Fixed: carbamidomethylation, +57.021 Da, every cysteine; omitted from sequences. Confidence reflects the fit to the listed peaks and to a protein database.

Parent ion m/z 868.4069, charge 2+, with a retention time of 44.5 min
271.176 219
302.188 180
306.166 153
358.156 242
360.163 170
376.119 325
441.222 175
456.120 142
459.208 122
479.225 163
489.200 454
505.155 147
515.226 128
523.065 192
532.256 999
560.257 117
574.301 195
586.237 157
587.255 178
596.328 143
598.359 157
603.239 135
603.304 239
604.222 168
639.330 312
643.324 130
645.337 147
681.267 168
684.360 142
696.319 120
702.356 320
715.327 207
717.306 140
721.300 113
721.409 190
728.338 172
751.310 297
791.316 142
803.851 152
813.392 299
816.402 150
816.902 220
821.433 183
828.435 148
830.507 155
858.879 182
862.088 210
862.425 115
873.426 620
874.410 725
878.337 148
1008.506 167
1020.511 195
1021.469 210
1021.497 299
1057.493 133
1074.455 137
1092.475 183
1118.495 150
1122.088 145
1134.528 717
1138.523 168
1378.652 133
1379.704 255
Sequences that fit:
  IMDEINFGNGLPEMR, 99%
Modified residues: none; Elemental formula: C74H118N20O24S2; Protein: Methyltransferase (CHLRE_12g500500v5, A0A2K3D3B1); Residues: 270-284; Taxon: Chlamydomonas reinhardtii; Precursor neutral mass: 1734.799 Da; Order not shown by the fragments: I1-D3, P12-R15
Annotated peaks:
  532.256 y4
  1134.528 y10
  873.426 y8
  489.200 b4
  376.119 MDE internal
  702.356 y6
  1020.511 y9
  360.163 b3
  816.402 y7
  645.337 y5
  684.360 y6-H2O
  1074.455 b10-NH3
  515.226 y4-NH3

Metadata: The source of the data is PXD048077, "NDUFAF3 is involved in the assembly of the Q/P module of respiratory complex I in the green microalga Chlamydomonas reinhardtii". The sample was sourced from Chlamydomonas reinhardtii. The study asks how mitochondrial complex I, including the ferredoxin bridge and carbonic anhydrase domain, is assembled in Chlamydomonas reinhardtii, focusing on the assembly factor NDUFAF3. Mitochondria from a strain with C-terminally 3xFLAG-tagged NDUFAF3 were used for anti-FLAG immunoprecipitations, compared with wild-type mitochondria. Protein G immunoprecipitations with or without TYKY antibodies were also run, and interacting proteins were identified by mass spectrometry. Experimental condition: material: purified mitochondria; extract: immunoprecipitation eluate. Digestion enzyme: trypsin. Source instrument: Q Exactive.